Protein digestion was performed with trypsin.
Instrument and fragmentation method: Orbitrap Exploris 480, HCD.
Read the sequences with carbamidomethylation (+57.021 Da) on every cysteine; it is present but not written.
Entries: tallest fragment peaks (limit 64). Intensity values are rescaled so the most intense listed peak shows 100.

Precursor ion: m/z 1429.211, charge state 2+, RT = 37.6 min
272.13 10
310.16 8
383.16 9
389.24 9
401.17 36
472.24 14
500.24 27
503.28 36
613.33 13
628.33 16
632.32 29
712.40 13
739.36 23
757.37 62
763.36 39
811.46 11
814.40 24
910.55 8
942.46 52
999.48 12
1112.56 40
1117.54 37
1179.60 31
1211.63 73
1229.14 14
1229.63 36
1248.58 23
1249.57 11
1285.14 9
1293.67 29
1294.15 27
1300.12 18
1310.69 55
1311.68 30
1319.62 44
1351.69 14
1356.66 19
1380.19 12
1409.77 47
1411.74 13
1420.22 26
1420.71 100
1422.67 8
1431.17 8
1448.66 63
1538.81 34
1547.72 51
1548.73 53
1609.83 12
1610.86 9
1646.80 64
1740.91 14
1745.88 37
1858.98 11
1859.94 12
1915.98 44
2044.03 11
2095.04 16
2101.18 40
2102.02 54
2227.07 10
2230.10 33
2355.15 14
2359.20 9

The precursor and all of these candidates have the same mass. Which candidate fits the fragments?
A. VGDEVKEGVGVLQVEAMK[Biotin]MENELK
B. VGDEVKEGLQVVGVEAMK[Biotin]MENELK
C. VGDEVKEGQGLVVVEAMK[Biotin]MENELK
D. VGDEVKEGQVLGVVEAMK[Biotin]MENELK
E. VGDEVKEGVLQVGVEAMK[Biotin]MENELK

Final answer: C, VGDEVKEGQGLVVVEAMK[Biotin]MENELK. Matched b and y ions per candidate: 27 for A, 27 for B, 35 for C, 31 for D and 27 for E.

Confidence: highly likely
Annotation: 389.24 is y3 | 503.28 is y4 | 632.32 is y5 | 763.36 is y6 | 1117.54 is y7 | 1248.58 is y8 | 1319.62 is y9 | 1448.66 is y10 | 1547.72 is y11 | 1646.80 is y12 | 1745.88 is y13 | 1858.98 is y14 | 1915.98 is y15 | 2044.03 is y16 | 2230.10 is y18 | 1179.60 is y19²⁺ | 1229.14 is y20²⁺ | 1293.67 is y21²⁺ | 272.13 is b3 | 401.17 is b4 | 500.24 is b5 | 628.33 is b6 | 757.37 is b7 | 814.40 is b8 | 942.46 is b9 | 999.48 is b10 | 1112.56 is b11 | 1211.63 is b12 | 1310.69 is b13 | 1409.77 is b14 | 1538.81 is b15 | 1609.83 is b16 | 1740.91 is b17 | 2095.04 is b18 | 2355.15 is b20 | 1285.14 is y21-NH3²⁺ | 383.16 is b4-H2O | 739.36 is b7-H2O | 472.24 is a5 | 1420.22 is precursor-H2O²⁺ | 1420.71 is precursor-NH3²⁺ | 1229.63 is y20²⁺ isotope | 1548.73 is y11 isotope